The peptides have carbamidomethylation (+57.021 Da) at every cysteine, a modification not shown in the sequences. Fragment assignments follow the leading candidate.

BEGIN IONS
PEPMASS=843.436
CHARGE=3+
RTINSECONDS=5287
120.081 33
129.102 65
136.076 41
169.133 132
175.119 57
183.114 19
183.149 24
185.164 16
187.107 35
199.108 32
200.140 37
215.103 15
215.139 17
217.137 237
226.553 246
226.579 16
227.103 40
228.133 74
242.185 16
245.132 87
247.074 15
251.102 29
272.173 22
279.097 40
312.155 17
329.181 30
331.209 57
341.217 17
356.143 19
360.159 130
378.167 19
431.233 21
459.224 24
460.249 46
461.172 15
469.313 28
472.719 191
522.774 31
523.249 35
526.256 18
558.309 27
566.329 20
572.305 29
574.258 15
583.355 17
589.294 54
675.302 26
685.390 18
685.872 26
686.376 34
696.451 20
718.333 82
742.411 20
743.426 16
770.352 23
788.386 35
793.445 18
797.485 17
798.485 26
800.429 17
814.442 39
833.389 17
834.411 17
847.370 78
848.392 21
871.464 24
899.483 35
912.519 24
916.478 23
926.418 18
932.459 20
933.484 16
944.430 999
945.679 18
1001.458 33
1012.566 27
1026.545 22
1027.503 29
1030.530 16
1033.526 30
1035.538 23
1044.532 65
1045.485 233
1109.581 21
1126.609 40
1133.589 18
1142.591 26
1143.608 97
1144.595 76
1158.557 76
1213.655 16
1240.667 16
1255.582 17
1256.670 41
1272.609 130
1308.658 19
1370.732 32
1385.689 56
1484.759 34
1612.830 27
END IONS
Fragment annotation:
175.119	y1+ +R
331.209	y3+ +GV
460.249	y4+ +E
589.294	y5+ +E
718.333	y6+ +E
847.370	y7+ +E
944.430	y8+ +P
472.719	y8++
1045.485	y9+ +T
523.249	y9++
1158.557	y10+ +L
1272.609	y11+ +N
1385.689	y12+ +I
1484.759	y13+ +V
1612.830	y14+ +Q
1035.538	y18++
1142.591	y20++ +DV
245.132	b2+ +IM
360.159	b3+ +D
459.224	b4+ +V
574.258	b5+ +D
675.302	b6+ +T
788.386	b7+ +L
916.478	b8+ +K
1044.532	b9+ +Q
522.774	b9++
1143.608	b10+ +V
572.305	b10++
1370.732	b12+ +IN
685.872	b12++
742.411	b13++ +L
926.418	y8-H2O+
1255.582	y11-NH3+
1133.589	y20-H2O++
1027.503	b9-NH3+
217.137	a2+
431.233	a4+
187.107	int DV-CO
199.108	int TP
200.140	int QV-CO
215.103	int DV
215.139	int TL
227.103	int PE
228.133	int QV
242.185	int LK
247.074	int MD
329.181	int NLT
341.217	int QVI
356.143	int PEE
461.172	int MDVD
469.313	int LKQV
686.376	b12++ isotope
ID: IMDVDTLKQVINLTPEEEEGVR (99%)
Monoisotopic mass: 2527.2840 Da
Share of listed intensity explained: 70%
Backbone bonds with an ion: 19 of 21
From protein: L-lysine 2,3-aminomutase (Ferpe_0541, H9UAY6)
Taxon: Fervidobacterium pennivorans
Order not fixed by the main ion series: I1-M2, G20-V21

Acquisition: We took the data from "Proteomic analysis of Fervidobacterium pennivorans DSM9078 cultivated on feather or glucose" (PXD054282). The sample analysed here came from Fervidobacterium pennivorans DSM 9078. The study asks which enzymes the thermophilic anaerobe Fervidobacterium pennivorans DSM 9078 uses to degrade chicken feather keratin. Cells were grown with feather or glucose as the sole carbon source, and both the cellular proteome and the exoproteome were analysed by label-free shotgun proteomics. Experimental condition: strain: DSM 9078; genome: CP003260. The peptides come from proteins digested with trypsin. Data acquired on Orbitrap Exploris 480.